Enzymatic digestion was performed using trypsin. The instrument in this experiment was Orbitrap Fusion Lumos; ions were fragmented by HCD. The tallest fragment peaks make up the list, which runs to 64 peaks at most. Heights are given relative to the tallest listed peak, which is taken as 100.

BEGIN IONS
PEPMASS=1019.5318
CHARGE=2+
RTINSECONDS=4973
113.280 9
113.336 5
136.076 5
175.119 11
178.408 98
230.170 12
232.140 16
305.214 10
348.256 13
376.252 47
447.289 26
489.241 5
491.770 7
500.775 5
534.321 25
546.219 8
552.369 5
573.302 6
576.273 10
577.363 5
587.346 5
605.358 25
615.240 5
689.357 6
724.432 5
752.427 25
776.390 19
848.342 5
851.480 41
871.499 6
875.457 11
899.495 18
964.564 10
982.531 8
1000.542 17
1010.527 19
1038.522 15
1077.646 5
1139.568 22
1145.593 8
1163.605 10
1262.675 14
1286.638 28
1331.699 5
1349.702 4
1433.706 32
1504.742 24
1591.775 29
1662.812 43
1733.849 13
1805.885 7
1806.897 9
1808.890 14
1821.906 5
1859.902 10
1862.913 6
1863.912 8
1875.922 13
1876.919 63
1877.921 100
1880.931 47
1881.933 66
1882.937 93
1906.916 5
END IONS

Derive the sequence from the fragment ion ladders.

Precursor m/z = 1019.5318, charge = 2+, neutral mass = 2037.049 Da.

y series from the C-terminal end, starting value H2O + H+ (19.018):
y1 175.119: +156.101 = R
y2 232.140: +57.021 = G
y4 489.241: +257.101 = maybe A + W, or C(+57.02) + P, or E + Q; order not shown
y5 576.273: +87.032 = S
y6 689.357: +113.084 = L/I
y7 776.390: +87.033 = S
y8 875.457: +99.067 = V
y9 1038.522: +163.065 = Y
y10 1139.568: +101.046 = T
y11 1286.638: +147.070 = F
y12 1433.706: +147.068 = F
y13 1504.742: +71.036 = A
y14 1591.775: +87.033 = S
y15 1662.812: +71.037 = A
Going from the last y ion to the whole peptide (MH+): 375.24 = A with the terminal +304.21

The b-ion series, read from the N-terminus, with a start of 1.007 (one proton):
b1 376.252: +375.245 = A with the terminal +304.21
b2 447.289: +71.037 = A
b3 534.321: +87.032 = S
b4 605.358: +71.037 = A
b5 752.427: +147.069 = F
b6 899.495: +147.068 = F
b7 1000.542: +101.047 = T
b8 1163.605: +163.063 = Y
b9 1262.675: +99.070 = V
b10 1349.702: +87.027 = S

Result: [TMTpro]-AASAFFTYVSLS[257.101]GR, incomplete where a mass is shown. Each L may be isoleucine.

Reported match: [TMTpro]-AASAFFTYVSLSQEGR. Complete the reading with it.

257.101: QE, 257.101 by calculation
Whole peptide: calculated 2037.049 Da, measured 2037.049.

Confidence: near certain
Fragment ions:
136.08 immonium Y
175.12 y1+
232.14 y2+
305.21 whole tag
348.26 a1+
376.25 b1+
447.29 b2+
489.24 y4+
534.32 b3+
576.27 y5+
577.36 a4+
587.35 b4-H2O+
605.36 b4+
689.36 y6+
724.43 a5+
752.43 b5+
776.39 y7+
871.50 a6+
875.46 y8+
899.50 b6+
982.53 b7-H2O+
1000.54 b7+
1010.53 parent-H2O++
1038.52 y9+
1139.57 y10+
1145.59 b8-H2O+
1163.61 b8+
1262.68 b9+
1286.64 y11+
1331.70 b10-H2O+
1349.70 b10+
1433.71 y12+
1504.74 y13+
1591.78 y14+
1662.81 y15+